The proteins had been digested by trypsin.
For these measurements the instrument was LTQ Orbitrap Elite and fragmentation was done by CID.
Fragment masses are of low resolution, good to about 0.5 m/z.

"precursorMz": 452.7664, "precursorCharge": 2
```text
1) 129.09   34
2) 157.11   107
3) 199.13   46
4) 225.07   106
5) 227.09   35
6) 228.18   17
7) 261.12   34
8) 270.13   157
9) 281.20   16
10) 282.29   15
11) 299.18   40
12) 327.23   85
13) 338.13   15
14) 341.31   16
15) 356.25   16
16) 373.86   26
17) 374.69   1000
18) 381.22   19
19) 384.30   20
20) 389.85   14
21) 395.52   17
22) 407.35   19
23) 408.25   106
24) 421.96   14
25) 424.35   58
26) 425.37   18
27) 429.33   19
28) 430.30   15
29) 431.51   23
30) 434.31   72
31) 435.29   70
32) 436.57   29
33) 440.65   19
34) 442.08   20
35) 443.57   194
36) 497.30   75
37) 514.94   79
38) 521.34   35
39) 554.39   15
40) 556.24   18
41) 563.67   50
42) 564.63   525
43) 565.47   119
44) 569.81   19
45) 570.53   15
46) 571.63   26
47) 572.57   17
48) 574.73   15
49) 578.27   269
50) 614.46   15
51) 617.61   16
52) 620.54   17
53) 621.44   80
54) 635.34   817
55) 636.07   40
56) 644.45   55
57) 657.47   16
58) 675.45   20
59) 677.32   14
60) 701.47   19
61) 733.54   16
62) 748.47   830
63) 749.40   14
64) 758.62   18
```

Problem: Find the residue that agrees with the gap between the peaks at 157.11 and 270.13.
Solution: Observed 113.02, residue mass 113.08, matched to leucine or isoleucine (L/I).

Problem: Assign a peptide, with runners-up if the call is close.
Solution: GVLGGIFGGK
Assignment confidence: 0.99

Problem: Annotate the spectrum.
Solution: 261.12 y3, 408.25 y4, 521.34 y5, 578.27 y6, 635.34 y7, 748.47 y8, 374.69 y8^2, 424.35 y9^2, 157.11 b2, 270.13 b3, 327.23 b4, 497.30 b6, 644.45 b7, 299.18 a4, 443.57 precursor-H2O^2, 749.40 y8 isotope

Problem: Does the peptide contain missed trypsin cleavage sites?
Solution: No, none.

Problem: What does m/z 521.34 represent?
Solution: The peak at m/z 521.34 belongs to y5, i.e. the last 5 residues (IFGGK), charge 1+.

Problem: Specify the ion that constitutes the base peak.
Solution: It is y8^2 at m/z 374.69: the last 8 residues (LGGIFGGK), charge 2+.

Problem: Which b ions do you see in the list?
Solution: b2, b3, b4, b6 and b7.